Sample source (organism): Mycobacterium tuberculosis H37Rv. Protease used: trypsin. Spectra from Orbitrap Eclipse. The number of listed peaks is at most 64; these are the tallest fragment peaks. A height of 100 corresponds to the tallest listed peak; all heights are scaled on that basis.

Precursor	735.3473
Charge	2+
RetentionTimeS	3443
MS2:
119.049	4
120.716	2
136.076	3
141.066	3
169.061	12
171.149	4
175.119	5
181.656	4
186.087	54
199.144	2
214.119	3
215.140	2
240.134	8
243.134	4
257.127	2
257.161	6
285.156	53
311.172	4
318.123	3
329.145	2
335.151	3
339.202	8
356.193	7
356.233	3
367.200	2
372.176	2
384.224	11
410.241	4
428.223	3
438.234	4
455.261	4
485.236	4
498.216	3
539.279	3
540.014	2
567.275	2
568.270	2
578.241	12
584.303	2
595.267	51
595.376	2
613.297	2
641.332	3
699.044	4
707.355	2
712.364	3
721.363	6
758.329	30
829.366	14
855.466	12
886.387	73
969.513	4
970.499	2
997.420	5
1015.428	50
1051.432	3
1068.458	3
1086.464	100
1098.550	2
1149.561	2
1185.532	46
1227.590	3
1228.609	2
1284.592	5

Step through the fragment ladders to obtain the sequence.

The neutral mass is 1468.680 Da for the 2+ precursor at m/z 735.3473.

y ladder from the C-terminus, baseline water + proton = 19.018:
y1 175.119: +156.101 = R
y2 335.151: +160.032 = C(+57.02)
y3 498.216: +163.065 = Y
y4 595.267: +97.051 = P
y5 758.329: +163.062 = Y
y6 829.366: +71.037 = A
y7 886.387: +57.021 = G
y8 1015.428: +129.041 = E
y9 1086.464: +71.036 = A
y10 1185.532: +99.068 = V
y11 1284.592: +99.060 = V
Delta (MH+ - last y): 185.10 = a gap that may be A + N, or G + Q (this step gives no order)

b series, read from the N-terminus, starting from a proton (1.007):
b2 186.087: +185.080 = a gap that may be A + N, or G + Q (this step gives no order)
b3 285.156: +99.069 = V
b4 384.224: +99.068 = V
b5 455.261: +71.037 = A
b6 584.303: +129.042 = E
b7 641.332: +57.029 = G
b8 712.364: +71.032 = A

From these steps alone: [gap 185.080]VVAEGAYPYC(+57.02)R.

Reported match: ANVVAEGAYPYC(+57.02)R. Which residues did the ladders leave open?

- AN: calculated 185.080, observed 185.080
Its calculated mass is 1468.677 Da, and the precursor gives 1468.680.

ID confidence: 0.99
Peak annotations: 136.076 (immonium Y), 169.061 (b2-NH3), 171.149 (int. VV-CO), 175.119 (y1), 186.087 (b2), 199.144 (int. VV), 214.119 (int. NV), 257.161 (a3), 285.156 (b3), 318.123 (y2-NH3), 329.145 (int. AEGA), 335.151 (y2), 367.200 (b4-NH3), 384.224 (b4), 438.234 (b5-NH3), 455.261 (b5), 498.216 (y3), 567.275 (b6-NH3), 578.241 (y4-NH3), 584.303 (b6), 595.267 (y4), 641.332 (b7), 712.364 (b8), 758.329 (y5), 829.366 (y6), 886.387 (y7), 997.420 (y8-H2O), 1015.428 (y8), 1068.458 (y9-H2O), 1086.464 (y9), 1185.532 (y10), 1284.592 (y11)